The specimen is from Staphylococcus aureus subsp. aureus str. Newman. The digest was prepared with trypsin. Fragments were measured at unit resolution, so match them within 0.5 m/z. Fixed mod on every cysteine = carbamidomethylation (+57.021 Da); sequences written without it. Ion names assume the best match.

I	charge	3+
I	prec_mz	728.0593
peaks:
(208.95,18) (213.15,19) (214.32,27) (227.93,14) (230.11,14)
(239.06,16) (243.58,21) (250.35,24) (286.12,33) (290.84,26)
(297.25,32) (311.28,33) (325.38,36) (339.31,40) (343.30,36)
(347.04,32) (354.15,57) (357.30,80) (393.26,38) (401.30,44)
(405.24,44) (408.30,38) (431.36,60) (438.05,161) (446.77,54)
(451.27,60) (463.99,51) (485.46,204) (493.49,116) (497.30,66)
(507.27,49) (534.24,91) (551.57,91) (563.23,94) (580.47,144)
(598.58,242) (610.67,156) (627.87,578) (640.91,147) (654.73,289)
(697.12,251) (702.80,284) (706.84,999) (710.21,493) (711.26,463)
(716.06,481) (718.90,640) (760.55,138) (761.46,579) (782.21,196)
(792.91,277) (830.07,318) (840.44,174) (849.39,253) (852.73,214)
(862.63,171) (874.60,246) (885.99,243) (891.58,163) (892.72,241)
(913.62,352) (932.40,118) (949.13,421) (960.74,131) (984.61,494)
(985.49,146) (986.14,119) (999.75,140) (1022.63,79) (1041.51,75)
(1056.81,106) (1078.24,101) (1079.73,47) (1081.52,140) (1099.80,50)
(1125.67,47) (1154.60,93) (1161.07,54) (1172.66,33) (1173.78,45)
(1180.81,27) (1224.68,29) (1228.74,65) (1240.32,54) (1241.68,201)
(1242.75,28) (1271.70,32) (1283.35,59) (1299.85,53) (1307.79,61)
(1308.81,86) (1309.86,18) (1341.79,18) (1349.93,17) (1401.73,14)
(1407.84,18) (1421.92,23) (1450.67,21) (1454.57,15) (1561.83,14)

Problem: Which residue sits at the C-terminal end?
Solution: Residue: arginine (R).

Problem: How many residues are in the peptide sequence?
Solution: Its length is 19 residues.

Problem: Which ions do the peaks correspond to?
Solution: 250.35 -> b2, 286.12 -> y2, 339.31 -> y3-H2O, 357.30 -> y3, 438.05 -> y7(2+), 485.46 -> y4, 580.47 -> y5-H2O, 598.58 -> y5, 610.67 -> b11-H2O(2+), 761.46 -> y6, 792.91 -> b14(2+), 849.39 -> b15(2+), 874.60 -> y7, 913.62 -> b16(2+), 949.13 -> b17(2+), 999.75 -> b18(2+), 1079.73 -> b9, 1180.81 -> b10, 1308.81 -> b12, 1309.86 -> b12 13C, 1421.92 -> b13

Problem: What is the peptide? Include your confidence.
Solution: K(+8)LVDMNQIETGAIYIQATR(+10), confident, 99%

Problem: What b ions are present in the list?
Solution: b2, b9, b10, b12, b13, b14, b15, b16, b17 and b18.